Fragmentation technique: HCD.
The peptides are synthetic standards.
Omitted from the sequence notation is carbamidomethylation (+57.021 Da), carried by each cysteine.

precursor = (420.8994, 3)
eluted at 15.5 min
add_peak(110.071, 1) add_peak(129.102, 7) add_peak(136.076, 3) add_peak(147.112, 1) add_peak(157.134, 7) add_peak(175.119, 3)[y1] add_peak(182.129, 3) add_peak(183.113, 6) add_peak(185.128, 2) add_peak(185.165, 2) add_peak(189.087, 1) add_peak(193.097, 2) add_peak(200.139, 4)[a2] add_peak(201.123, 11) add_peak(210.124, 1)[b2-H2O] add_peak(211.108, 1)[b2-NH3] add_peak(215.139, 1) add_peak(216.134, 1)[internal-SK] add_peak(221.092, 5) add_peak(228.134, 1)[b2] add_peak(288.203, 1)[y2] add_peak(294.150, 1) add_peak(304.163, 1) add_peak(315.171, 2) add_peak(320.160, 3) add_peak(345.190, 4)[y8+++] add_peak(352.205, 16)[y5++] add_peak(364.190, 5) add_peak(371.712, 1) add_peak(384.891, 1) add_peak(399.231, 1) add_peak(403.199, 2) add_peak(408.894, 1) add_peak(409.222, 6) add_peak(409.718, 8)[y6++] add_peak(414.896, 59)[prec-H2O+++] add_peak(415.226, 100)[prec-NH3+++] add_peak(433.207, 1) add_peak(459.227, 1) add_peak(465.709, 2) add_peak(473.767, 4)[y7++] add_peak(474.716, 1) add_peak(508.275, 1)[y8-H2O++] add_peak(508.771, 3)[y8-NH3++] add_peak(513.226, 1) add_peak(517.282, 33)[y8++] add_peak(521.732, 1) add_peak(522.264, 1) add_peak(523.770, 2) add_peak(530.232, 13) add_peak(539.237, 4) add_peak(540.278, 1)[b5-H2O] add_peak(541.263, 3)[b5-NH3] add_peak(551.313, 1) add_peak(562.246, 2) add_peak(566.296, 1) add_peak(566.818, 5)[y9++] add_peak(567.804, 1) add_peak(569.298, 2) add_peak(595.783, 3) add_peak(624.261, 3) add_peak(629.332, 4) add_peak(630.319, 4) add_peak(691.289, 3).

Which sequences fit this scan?
1. QVSKDVCRLR (confident, 99%)